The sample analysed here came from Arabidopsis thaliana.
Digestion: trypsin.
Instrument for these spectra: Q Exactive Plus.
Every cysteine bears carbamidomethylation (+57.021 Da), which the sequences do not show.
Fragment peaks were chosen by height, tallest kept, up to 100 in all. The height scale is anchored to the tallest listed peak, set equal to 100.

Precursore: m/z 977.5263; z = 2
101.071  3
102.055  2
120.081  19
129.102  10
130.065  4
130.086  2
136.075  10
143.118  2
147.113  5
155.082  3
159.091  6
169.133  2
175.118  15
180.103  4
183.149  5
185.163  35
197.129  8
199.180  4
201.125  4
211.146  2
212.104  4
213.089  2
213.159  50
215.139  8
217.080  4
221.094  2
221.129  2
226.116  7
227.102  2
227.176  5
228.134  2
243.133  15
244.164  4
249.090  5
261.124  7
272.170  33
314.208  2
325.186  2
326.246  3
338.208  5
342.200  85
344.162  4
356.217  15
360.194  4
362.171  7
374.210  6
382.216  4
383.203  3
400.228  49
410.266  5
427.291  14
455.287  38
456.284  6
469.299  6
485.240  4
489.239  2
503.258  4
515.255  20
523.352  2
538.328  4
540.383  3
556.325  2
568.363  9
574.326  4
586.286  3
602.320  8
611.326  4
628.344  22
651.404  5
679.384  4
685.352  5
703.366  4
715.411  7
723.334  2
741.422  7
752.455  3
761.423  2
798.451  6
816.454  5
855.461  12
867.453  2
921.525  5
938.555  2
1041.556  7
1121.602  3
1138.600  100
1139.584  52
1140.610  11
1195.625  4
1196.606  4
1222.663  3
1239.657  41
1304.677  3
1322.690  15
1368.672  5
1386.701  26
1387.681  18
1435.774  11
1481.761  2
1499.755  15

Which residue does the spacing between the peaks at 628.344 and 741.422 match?
That is a gap of 113.078, so it matches leucine or isoleucine (L/I) (residue mass 113.084).

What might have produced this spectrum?
VIEILM[Oxidation]TPWNIIDQPR
Reliability: 0.99
Not ruled out: none in contention

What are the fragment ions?
y1: 175.118
y2: 272.170
y3: 400.228
y4: 515.255
y5: 628.344
y6: 741.422
y7: 855.461
y8: 1041.556
y9: 1138.600
y10: 1239.657
y11: 1386.701
y12: 1499.755
b2: 213.159
b3: 342.200
b4: 455.287
b5: 568.363
b6: 715.411
b7: 816.454
y3-H2O: 382.216
y3-NH3: 383.203
y5-NH3: 611.326
y11-H2O: 1368.672
y12-H2O: 1481.761
b6-CH4SO: 651.404
b7-CH4SO: 752.455
b7-H2O: 798.451
b10-H2O: 1195.625
b10-NH3: 1196.606
a2: 185.163
a3: 314.208
a4: 427.291
internal IL-CO: 199.180
internal IE-CO: 215.139
internal M[Oxidation]T-CO: 221.094
internal QP: 226.116
internal IL: 227.176
internal NI: 228.134
internal IE: 243.133
internal M[Oxidation]T: 249.090
internal LM[Oxidation]: 261.124
internal IEI-H2O: 338.208
internal LM[Oxidation]T-H2O: 344.162
internal IEI: 356.217
internal LM[Oxidation]T: 362.171
internal ILM[Oxidation]: 374.210
internal IEIL: 469.299
Imm-Q: 101.071
Imm-E: 102.055
Imm-W: 159.091